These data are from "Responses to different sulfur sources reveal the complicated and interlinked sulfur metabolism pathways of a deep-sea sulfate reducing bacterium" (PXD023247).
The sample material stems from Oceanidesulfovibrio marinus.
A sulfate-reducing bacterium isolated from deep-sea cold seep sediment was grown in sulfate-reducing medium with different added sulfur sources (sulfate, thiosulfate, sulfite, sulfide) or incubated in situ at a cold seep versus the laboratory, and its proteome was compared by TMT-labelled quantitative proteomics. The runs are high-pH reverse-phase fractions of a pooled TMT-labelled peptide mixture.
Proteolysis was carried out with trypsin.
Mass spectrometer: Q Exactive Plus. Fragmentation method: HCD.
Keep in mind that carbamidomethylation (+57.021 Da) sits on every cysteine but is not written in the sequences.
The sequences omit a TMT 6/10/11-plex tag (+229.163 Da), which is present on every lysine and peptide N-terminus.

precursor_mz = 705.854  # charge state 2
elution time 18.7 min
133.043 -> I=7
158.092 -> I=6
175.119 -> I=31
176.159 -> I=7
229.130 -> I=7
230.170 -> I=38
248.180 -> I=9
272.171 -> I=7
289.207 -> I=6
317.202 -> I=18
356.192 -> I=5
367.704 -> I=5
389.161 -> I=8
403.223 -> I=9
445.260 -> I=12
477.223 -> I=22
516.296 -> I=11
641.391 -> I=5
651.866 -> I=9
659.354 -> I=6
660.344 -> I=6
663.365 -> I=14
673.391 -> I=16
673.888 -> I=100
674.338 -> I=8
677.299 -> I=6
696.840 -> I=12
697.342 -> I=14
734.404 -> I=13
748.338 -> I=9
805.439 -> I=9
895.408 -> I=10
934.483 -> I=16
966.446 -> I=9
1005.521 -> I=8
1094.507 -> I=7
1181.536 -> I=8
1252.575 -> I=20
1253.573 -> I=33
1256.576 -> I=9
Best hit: SQAFAAEACAR
Posterior probability: 0.99
Lower-ranked matches: none found
Modified residues: only the fixed ones
Elemental formula: C56[13C]4H96N17[15N]O19S
Calculated monoisotopic mass: 1409.6924 Da
Intensity explained: 51%
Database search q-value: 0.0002
Protein's organism: Oceanidesulfovibrio marinus
Neutral mass: 1409.693 Da
Ion assignments:
133.043 -> I=7 "imm. C(cam)"
158.092 -> I=6 "y(1)-NH3"
175.119 -> I=31 "y(1)"
176.159 -> I=7 "?"
229.130 -> I=7 "y(2)-NH3"
230.170 -> I=38 "tag ion"
248.180 -> I=9 "?"
272.171 -> I=7 "?"
289.207 -> I=6 "a(1)"
317.202 -> I=18 "b(1)"
356.192 -> I=5 "?"
367.704 -> I=5 "?"
389.161 -> I=8 "y(3)-NH3"
403.223 -> I=9 "?"
445.260 -> I=12 "b(2)"
477.223 -> I=22 "y(4)"
516.296 -> I=11 "b(3)"
641.391 -> I=5 "?"
651.866 -> I=9 "?"
659.354 -> I=6 "?"
660.344 -> I=6 "?"
663.365 -> I=14 "b(4)"
673.391 -> I=16 "?"
673.888 -> I=100 "?"
674.338 -> I=8 "?"
677.299 -> I=6 "y(6)"
696.840 -> I=12 "?"
697.342 -> I=14 "prec-NH3 2+"
734.404 -> I=13 "b(5)"
748.338 -> I=9 "y(7)"
805.439 -> I=9 "b(6)"
895.408 -> I=10 "y(8)"
934.483 -> I=16 "b(7)"
966.446 -> I=9 "y(9)"
1005.521 -> I=8 "b(8)"
1094.507 -> I=7 "y(10)"
1181.536 -> I=8 "?"
1252.575 -> I=20 "?"
1253.573 -> I=33 "?"
1256.576 -> I=9 "?"